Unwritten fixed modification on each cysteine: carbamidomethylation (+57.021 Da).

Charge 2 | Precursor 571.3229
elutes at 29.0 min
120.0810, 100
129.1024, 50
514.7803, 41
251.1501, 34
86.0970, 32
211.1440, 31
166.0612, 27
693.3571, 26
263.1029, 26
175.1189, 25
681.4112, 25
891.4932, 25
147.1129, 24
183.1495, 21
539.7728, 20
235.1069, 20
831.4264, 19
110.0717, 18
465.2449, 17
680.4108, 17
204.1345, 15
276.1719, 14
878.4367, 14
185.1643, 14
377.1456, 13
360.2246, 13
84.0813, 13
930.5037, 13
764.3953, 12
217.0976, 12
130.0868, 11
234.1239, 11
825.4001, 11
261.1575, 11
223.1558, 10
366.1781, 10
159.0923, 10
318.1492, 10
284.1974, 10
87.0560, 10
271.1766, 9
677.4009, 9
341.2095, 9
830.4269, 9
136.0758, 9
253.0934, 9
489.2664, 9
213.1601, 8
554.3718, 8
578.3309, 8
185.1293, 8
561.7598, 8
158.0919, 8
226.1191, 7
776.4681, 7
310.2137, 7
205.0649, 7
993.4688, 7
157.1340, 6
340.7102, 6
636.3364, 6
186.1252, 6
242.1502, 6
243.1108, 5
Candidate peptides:
  IHDVVLGFNK	99%
Mods: none
Calculated mass: 1140.6291 Da
Intensity explained: 43%
Cleavages seen: 8 of 9
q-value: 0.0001
Source protein: Aldose 1-epimerase (PSYICH_LOCUS2134, A0A9P0CKM4)
Protein positions: 67-76
Order taken from the database: G7-F8
Peak identities: 147.1129: y1 +K, 261.1575: y2 +N, 578.3309: y5 +LGF, 776.4681: y7 +VV, 891.4932: y8 +D, 514.7803: y9++ +H, 251.1501: b2 +IH, 366.1781: b3 +D, 465.2449: b4 +V, 677.4009: b6 +VL, 129.1024: y1-H2O, 130.0868: y1-NH3, 489.2664: b9-H2O++, 223.1558: a2, 84.0813: imm(K-NH3), 86.0970: imm(L/I), 87.0560: imm(N), 110.0717: imm(H), 120.0810: imm(F)
Probably mixed in: FDNAGFEGVGK [z=2] - 204.1345: y2, 263.1029: b2, 360.2246: y4, 377.1456: b3, 636.3364: y6, 693.3571: y7, 764.3953: y8, 878.4367: y9, 993.4688: y10

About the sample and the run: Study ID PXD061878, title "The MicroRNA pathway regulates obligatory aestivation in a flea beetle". The sample comes from Psylliodes chrysocephalus. Experimental condition: material: whole body, adult females (pool of 4). Digested with trypsin. Which instrument and fragmentation? Q Exactive and HCD.